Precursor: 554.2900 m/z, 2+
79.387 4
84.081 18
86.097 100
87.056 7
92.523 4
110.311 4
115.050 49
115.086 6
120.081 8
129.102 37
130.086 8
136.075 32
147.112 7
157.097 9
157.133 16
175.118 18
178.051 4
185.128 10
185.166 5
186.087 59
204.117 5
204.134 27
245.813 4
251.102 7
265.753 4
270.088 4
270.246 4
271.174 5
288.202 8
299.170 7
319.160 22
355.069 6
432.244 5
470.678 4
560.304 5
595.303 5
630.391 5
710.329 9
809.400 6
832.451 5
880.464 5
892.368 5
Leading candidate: [Carbamyl]-AALVDYLDGK
Confidence: almost certain
Modifications: carbamylation on the N-terminus
Monoisotopic mass: 1106.5608 Da
Precursor error: +4.2 ppm
Intensity explained: 76%
Protein match: Superkiller complex protein 3 (SKIC3, Q6PGP7)
Protein positions: 682-691
Species: Homo sapiens
Stretches of unproven order: none
Peak identities: 84.081 = immonium K-NH3, 86.097 = immonium L/I, 87.056 = a1, 115.050 = b1, 129.102 = y1-H2O, 130.086 = y1-NH3, 136.075 = immonium Y, 147.112 = y1, 157.133 = internal AL-CO, 185.128 = internal AL, 186.087 = b2, 204.134 = y2, 271.174 = a3, 299.170 = b3, 319.160 = y3, 432.244 = y4, 595.303 = y5, 710.329 = y6, 809.400 = y7

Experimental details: Biological source: Homo sapiens. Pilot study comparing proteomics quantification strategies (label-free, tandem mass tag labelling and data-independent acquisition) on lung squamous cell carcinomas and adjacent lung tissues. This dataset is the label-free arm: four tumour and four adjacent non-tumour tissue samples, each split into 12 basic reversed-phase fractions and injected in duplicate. The sample was digested using trypsin. The spectra were recorded with HCD fragmentation.